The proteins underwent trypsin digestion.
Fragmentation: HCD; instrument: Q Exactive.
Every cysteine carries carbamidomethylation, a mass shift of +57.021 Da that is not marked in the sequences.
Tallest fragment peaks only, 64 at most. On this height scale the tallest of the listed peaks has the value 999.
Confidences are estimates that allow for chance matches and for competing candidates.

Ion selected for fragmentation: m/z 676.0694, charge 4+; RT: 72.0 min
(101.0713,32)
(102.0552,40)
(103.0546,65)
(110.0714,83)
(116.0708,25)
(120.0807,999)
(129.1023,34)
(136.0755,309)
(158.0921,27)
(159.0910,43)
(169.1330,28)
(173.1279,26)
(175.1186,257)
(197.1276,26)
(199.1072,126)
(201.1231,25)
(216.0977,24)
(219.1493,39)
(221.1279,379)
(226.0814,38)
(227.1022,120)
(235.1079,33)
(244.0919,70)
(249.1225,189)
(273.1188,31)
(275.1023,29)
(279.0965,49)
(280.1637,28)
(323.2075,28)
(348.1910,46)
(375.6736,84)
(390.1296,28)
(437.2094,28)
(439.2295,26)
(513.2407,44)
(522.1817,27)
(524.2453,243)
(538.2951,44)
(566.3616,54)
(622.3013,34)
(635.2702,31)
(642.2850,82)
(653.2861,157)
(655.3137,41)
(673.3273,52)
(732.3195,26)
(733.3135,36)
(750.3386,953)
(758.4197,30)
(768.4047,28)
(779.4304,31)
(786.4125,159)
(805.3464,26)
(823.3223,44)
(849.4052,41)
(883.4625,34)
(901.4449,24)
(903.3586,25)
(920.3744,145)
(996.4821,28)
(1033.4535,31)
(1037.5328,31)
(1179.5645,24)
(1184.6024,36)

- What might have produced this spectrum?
  - TFVTSHLPPGFNEYDFVPESFDR: 0.99

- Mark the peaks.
  imm E at 102.0552, imm H at 110.0714, imm F at 120.0807, imm Y at 136.0755, y1-NH3 at 158.0921, internal VP-CO at 169.1330, internal VT-CO at 173.1279, y1 at 175.1186, internal VP at 197.1276, internal PE-CO at 199.1072, internal VT at 201.1231, internal NE-CO at 216.0977, a2 at 221.1279, internal NE-H2O at 226.0814, internal PE at 227.1022, internal SF at 235.1079, internal NE at 244.0919, b2 at 249.1225, y2-NH3 at 273.1188, internal YD at 279.0965, b3 at 348.1910, y6++ at 375.6736, y3 at 437.2094, internal TSHL at 439.2295, internal PPGFN at 513.2407, internal NEYD at 522.1817, y4 at 524.2453, y5-H2O at 635.2702, internal PPGFNE at 642.2850, y5 at 653.2861, b6-H2O at 655.3137, b6 at 673.3273, y6-H2O at 732.3195, y6-NH3 at 733.3135, y6 at 750.3386, a7 at 758.4197, b7-H2O at 768.4047, b7 at 786.4125, y7 at 849.4052, b8 at 883.4625, y8 at 996.4821, b10 at 1037.5328, b11 at 1184.6024

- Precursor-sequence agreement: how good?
  Expected m/z 676.0697; deviation -0.4 ppm.